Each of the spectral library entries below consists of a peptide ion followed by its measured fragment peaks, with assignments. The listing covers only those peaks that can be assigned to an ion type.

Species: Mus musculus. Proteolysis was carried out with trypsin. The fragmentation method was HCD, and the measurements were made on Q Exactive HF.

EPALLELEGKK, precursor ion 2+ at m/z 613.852
102.055 27 a1
129.102 100 y1-H2O
130.086 49 y1-NH3
147.113 95 y1
199.107 19 a2
209.091 24 b2-H2O
332.228 22 y3
393.214 39 b4-H2O
461.271 20 y4
506.294 19 b5-H2O
549.327 15 y10++
574.358 25 y5
604.850 55 p-H2O++
605.339 18 p-NH3++
685.384 18 y6-H2O
703.399 71 y6
816.482 94 y7
929.563 19 y8
1000.602 34 y9
Match confidence: 0.99

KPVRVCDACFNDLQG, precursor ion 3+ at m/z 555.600
101.071 37 immonium Q
120.081 83 immonium F
186.087 51 y2-H2O
187.071 59 y2-NH3
204.098 31 y2
226.156 12 b2
377.146 12 FND internal
435.239 8 b8++
486.740 38 b9++
560.275 32 b10++
608.782 8 b11-NH3++
617.297 30 b11++
665.806 8 b12-H2O++
666.294 41 b12-NH3++
674.810 100 b12++
731.348 8 b13++
768.859 11 y14++
798.433 12 b7
869.468 11 b8
972.474 13 b9
1348.611 7 b12
Match confidence: 0.99

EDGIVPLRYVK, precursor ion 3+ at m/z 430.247
102.055 11 a1
129.102 18 y1-H2O
130.086 19 y1-NH3
136.076 3 immonium Y
143.118 10 GI-CO internal
147.113 26 y1
171.113 8 GI internal
183.149 17 PL-CO internal
185.165 8 IV-CO internal
211.144 10 PL internal
213.159 3 IV internal
227.065 8 b2-H2O
284.087 6 b3-H2O
286.139 5 DGI internal
310.212 4 IVP internal
367.243 4 PLR internal
379.733 5 y6-NH3++
388.245 100 y6++
397.171 6 b4-H2O
437.779 32 y7++
522.832 4 y9++
530.304 5 PLRY internal
565.343 5 y4
629.376 15 PLRYV internal
678.428 12 y5
775.481 49 y6
874.544 4 y7
Match confidence: 0.99